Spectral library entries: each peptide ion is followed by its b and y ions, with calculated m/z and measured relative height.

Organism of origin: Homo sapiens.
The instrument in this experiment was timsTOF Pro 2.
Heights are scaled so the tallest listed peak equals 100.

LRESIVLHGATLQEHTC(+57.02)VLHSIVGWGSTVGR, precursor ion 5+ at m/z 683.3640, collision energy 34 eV
<peaks>
1. peak 432.257 / 42 "y4"
2. peak 459.743 / 63 "y9(2+)"
3. peak 474.785 / 35 "b8(2+)"
4. peak 486.267 / 21 "b4"
5. peak 503.296 / 53 "b9(2+)"
6. peak 519.289 / 41 "y5"
7. peak 538.814 / 38 "b10(2+)"
8. peak 576.310 / 58 "y6"
9. peak 589.338 / 38 "b11(2+)"
10. peak 599.351 / 27 "b5"
11. peak 628.331 / 49 "y12(2+)"
12. peak 645.880 / 48 "b12(2+)"
13. peak 698.420 / 33 "b6"
14. peak 762.389 / 18 "y7"
15. peak 774.431 / 25 "b14(2+)"
16. peak 811.504 / 18 "b7"
17. peak 819.411 / 100 "y8"
18. peak 918.479 / 8 "y9"
19. peak 948.562 / 10 "b8"
20. peak 1023.033 / 17 "b18(2+)"
21. peak 1031.563 / 23 "y10"
22. peak 1368.738 / 13 "y13"
</peaks>

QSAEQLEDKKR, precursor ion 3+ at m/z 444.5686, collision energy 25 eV
<peaks>
1. peak 287.135 / 71 "b3"
2. peak 303.214 / 49 "y2"
3. peak 546.336 / 33 "y4"
4. peak 558.804 / 100 "y9(2+)"
5. peak 675.378 / 33 "y5"
6. peak 788.462 / 39 "y6"
7. peak 901.390 / 36 "b8"
</peaks>

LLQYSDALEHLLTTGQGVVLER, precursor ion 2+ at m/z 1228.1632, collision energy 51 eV
<peaks>
1. peak 605.329 / 100 "b5"
2. peak 857.484 / 31 "y8"
3. peak 904.477 / 26 "b8"
4. peak 1170.579 / 64 "b10"
5. peak 1172.663 / 28 "y11"
6. peak 1283.663 / 59 "b11"
7. peak 1655.864 / 28 "b15"
</peaks>

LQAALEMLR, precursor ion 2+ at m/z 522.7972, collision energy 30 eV
<peaks>
1. peak 313.187 / 49 "b3"
2. peak 548.286 / 80 "y4"
3. peak 661.370 / 45 "y5"
4. peak 732.407 / 22 "y6"
5. peak 803.444 / 100 "y7"
</peaks>

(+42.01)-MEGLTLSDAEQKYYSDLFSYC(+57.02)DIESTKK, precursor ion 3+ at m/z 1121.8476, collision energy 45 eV
<peaks>
1. peak 360.122 / 34 "b3"
2. peak 572.271 / 83 "y9(2+)"
3. peak 574.254 / 47 "b5"
4. peak 673.319 / 43 "b12(2+)"
5. peak 687.338 / 38 "b6"
6. peak 705.414 / 60 "y6"
7. peak 774.370 / 98 "b7"
8. peak 820.441 / 100 "y7"
9. peak 960.434 / 48 "b9"
10. peak 980.472 / 69 "y8"
11. peak 1339.102 / 21 "y22(2+)"
12. peak 1446.168 / 62 "y24(2+)"
13. peak 1531.221 / 74 "y26(2+)"
</peaks>

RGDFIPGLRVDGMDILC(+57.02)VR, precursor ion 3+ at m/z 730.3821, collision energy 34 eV
<peaks>
1. peak 329.157 / 10 "b3"
2. peak 343.685 / 65 "b6(2+)"
3. peak 506.788 / 32 "b9(2+)"
4. peak 589.289 / 56 "y10(2+)"
5. peak 589.309 / 53 "b5"
6. peak 613.836 / 33 "b11(2+)"
7. peak 660.386 / 23 "y5"
8. peak 765.380 / 100 "b14(2+)"
9. peak 800.919 / 18 "y14(2+)"
10. peak 821.922 / 47 "b15(2+)"
11. peak 906.454 / 21 "y7"
12. peak 930.995 / 54 "y16(2+)"
13. peak 958.479 / 42 "b17(2+)"
14. peak 963.475 / 9 "y8"
15. peak 1008.014 / 53 "b18(2+)"
16. peak 1078.502 / 58 "y9"
17. peak 1177.570 / 20 "y10"
</peaks>

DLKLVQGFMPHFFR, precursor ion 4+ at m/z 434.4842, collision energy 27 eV
<peaks>
1. peak 322.187 / 24 "y2"
2. peak 352.187 / 63 "y5(2+)"
3. peak 469.256 / 50 "y3"
4. peak 569.366 / 100 "b5"
5. peak 606.315 / 15 "y4"
6. peak 703.367 / 10 "y5"
7. peak 1038.498 / 34 "y8"
</peaks>

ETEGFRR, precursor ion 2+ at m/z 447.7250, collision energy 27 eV
<peaks>
1. peak 231.098 / 100 "b2"
2. peak 535.310 / 25 "y4"
3. peak 564.230 / 27 "b5"
4. peak 664.353 / 51 "y5"
5. peak 720.331 / 57 "b6"
</peaks>

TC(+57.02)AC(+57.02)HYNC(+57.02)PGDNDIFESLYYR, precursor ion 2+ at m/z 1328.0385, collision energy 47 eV
<peaks>
1. peak 338.182 / 100 "y2"
2. peak 501.246 / 56 "y3"
3. peak 701.362 / 79 "y5"
4. peak 907.319 / 14 "b7"
5. peak 1067.349 / 33 "b8"
6. peak 1319.627 / 14 "y10"
</peaks>

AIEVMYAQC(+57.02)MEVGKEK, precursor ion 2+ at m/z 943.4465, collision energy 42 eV
<peaks>
1. peak 276.155 / 100 "y2"
2. peak 314.171 / 77 "b3"
3. peak 404.250 / 35 "y3"
4. peak 413.239 / 50 "b4"
5. peak 461.272 / 95 "y4"
6. peak 544.280 / 44 "b5"
7. peak 560.340 / 94 "y5"
8. peak 689.383 / 53 "y6"
9. peak 707.343 / 47 "b6"
10. peak 778.380 / 73 "b7"
11. peak 820.423 / 37 "y7"
12. peak 906.439 / 39 "b8"
13. peak 980.454 / 98 "y8"
14. peak 1066.470 / 37 "b9"
15. peak 1108.513 / 47 "y9"
16. peak 1179.550 / 69 "y10"
17. peak 1342.613 / 52 "y11"
18. peak 1473.653 / 32 "y12"
19. peak 1572.722 / 79 "y13"
</peaks>

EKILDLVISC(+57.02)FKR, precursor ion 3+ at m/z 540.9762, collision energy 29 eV
<peaks>
1. peak 371.229 / 67 "b3"
2. peak 599.340 / 30 "b5"
3. peak 610.313 / 100 "y4"
4. peak 625.850 / 20 "y10(2+)"
5. peak 697.345 / 85 "y5"
6. peak 712.424 / 20 "b6"
7. peak 810.429 / 68 "y6"
8. peak 909.497 / 82 "y7"
9. peak 1137.609 / 48 "y9"
</peaks>

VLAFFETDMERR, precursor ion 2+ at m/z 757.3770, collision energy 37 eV
<peaks>
1. peak 284.197 / 26 "b3"
2. peak 331.220 / 100 "y2"
3. peak 431.265 / 58 "b4"
4. peak 460.263 / 12 "y3"
5. peak 578.334 / 58 "b5"
6. peak 591.303 / 74 "y4"
7. peak 706.330 / 12 "y5"
8. peak 707.376 / 25 "b6"
9. peak 807.378 / 23 "y6"
10. peak 923.451 / 24 "b8"
11. peak 936.420 / 27 "y7"
12. peak 1083.489 / 61 "y8"
13. peak 1183.534 / 35 "b10"
14. peak 1230.557 / 26 "y9"
15. peak 1301.594 / 12 "y10"
16. peak 1339.635 / 12 "b11"
</peaks>

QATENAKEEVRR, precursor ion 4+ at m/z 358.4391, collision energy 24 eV
<peaks>
1. peak 215.648 / 54 "y3(2+)"
2. peak 344.690 / 14 "y5(2+)"
3. peak 408.738 / 73 "y6(2+)"
4. peak 430.288 / 32 "y3"
5. peak 444.257 / 92 "y7(2+)"
6. peak 501.278 / 100 "y8(2+)"
7. peak 544.236 / 36 "b5"
8. peak 559.331 / 13 "y4"
9. peak 565.799 / 100 "y9(2+)"
10. peak 616.323 / 81 "y10(2+)"
11. peak 688.374 / 51 "y5"
</peaks>

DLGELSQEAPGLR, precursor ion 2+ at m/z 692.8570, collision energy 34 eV
<peaks>
1. peak 229.118 / 34 "b2"
2. peak 286.140 / 49 "b3"
3. peak 415.182 / 84 "b4"
4. peak 442.277 / 71 "y4"
5. peak 513.314 / 100 "y5"
6. peak 528.266 / 32 "b5"
7. peak 615.298 / 17 "b6"
8. peak 642.357 / 43 "y6"
9. peak 743.357 / 41 "b7"
10. peak 770.416 / 55 "y7"
11. peak 857.448 / 57 "y8"
12. peak 872.400 / 32 "b8"
13. peak 943.437 / 29 "b9"
14. peak 970.532 / 39 "y9"
15. peak 1099.574 / 16 "y10"
16. peak 1156.596 / 42 "y11"
</peaks>